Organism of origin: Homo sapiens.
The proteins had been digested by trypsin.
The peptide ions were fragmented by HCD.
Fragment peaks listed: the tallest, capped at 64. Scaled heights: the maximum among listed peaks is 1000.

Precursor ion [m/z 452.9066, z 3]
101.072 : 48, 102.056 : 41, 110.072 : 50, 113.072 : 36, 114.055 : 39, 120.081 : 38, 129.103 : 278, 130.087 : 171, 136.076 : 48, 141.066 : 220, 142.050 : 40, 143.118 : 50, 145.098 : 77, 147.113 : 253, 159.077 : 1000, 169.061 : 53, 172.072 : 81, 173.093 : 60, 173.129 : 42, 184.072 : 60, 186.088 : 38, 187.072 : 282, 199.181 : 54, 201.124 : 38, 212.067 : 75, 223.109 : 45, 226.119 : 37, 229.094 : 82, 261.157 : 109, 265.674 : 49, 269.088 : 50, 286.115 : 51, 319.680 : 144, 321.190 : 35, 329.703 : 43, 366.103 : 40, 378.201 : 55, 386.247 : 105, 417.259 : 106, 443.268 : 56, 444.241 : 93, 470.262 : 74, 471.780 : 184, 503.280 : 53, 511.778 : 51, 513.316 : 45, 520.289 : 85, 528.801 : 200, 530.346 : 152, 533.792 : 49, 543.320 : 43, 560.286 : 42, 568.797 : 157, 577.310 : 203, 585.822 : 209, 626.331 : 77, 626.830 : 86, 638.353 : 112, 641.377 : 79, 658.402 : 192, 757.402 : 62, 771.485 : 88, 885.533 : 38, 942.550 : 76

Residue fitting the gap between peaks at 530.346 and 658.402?
Taking the difference yields 128.056, in agreement with glutamine (Q), residue mass 128.059.

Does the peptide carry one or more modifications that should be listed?
Nope.

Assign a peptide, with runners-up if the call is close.
DANNGNLQLRNK
Certainty: 99%
Lower-ranked matches: none

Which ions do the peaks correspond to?
m/z 147.113: y1
m/z 261.157: y2
m/z 417.259: y3
m/z 530.346: y4
m/z 265.674: y4++
m/z 658.402: y5
m/z 329.703: y5++
m/z 771.485: y6
m/z 386.247: y6++
m/z 885.533: y7
m/z 443.268: y7++
m/z 942.550: y8
m/z 471.780: y8++
m/z 528.801: y9++
m/z 585.822: y10++
m/z 187.072: b2
m/z 129.103: y1-H2O
m/z 130.087: y1-NH3
m/z 513.316: y4-NH3
m/z 641.377: y5-NH3
m/z 321.190: y5-NH3++
m/z 520.289: y9-NH3++
m/z 577.310: y10-NH3++
m/z 169.061: b2-H2O
m/z 159.077: a2
m/z 172.072: internal NG
m/z 186.088: internal AN
m/z 229.094: internal NN
m/z 286.115: internal NNG
m/z 101.072: imm(Q)

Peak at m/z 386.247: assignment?
What appears at m/z 386.247 is y6++, namely the last 6 residues (LQLRNK), charge 2+.

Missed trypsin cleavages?
Yes: after R10 (1 in all).

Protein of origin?
Lupus La protein (SSB, P05455), residues 288 to 299.